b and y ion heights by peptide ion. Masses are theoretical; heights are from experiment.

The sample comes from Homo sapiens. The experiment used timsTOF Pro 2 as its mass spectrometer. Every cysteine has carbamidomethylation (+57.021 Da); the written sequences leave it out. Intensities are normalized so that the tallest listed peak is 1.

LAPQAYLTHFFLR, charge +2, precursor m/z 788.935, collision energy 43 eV
288.203	0.692 (y2)
582.340	1.000 (y4)
719.399	0.548 (y5)
820.446	0.635 (y6)
858.472	0.365 (b8)
933.531	0.221 (y7)
1096.594	0.433 (y8)
1142.599	0.481 (b10)
1167.631	0.539 (y9)
1402.752	0.212 (b12)

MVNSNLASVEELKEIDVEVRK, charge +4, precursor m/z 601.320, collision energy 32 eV
531.325	0.759 (y4)
558.325	0.911 (y9++)
614.867	0.902 (y10++)
630.393	0.518 (y5)
679.388	0.714 (y11++)
730.355	0.304 (b7)
743.909	1.000 (y12++)
836.959	0.733 (y14++)
858.504	0.491 (y7)
872.478	0.946 (y15++)
986.042	0.500 (y17++)
987.547	0.929 (y8)
1115.642	0.438 (y9)

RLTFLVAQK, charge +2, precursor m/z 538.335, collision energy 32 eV
346.208	0.229 (y3)
445.277	0.341 (y4)
518.309	0.768 (b4)
558.361	0.207 (y5)
631.393	0.914 (b5)
705.429	0.109 (y6)
730.461	0.480 (b6)
801.498	1.000 (b7)
806.477	0.190 (y7)
929.557	0.385 (b8)

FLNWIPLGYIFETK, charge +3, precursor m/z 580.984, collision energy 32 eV
248.160	0.794 (y2)
261.160	0.611 (b2)
375.203	0.678 (b3)
377.203	0.628 (y3)
524.271	0.539 (y4)
534.292	0.528 (y9++)
561.282	0.444 (b4)
637.356	0.617 (y5)
674.366	0.528 (b5)
771.419	0.272 (b6)
800.419	0.556 (y6)
857.440	1.000 (y7)
941.524	0.372 (b8)
970.524	0.400 (y8)
1067.577	0.706 (y9)
1104.588	0.417 (b9)
1180.661	0.233 (y10)

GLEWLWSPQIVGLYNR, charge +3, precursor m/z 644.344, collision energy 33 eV
452.225	0.522 (y3)
486.235	0.545 (b4)
530.301	0.993 (y9++)
565.309	0.507 (y4)
573.817	0.545 (y10++)
599.319	0.396 (b5)
622.331	1.000 (y5)
721.399	0.440 (y6)
723.399	0.313 (y12++)
785.398	0.410 (b6)
834.483	0.716 (y7)
872.430	0.478 (b7)
962.542	0.067 (y8)
969.483	0.597 (b8)
1059.595	0.500 (y9)
1146.627	0.388 (y10)
1332.706	0.254 (y11)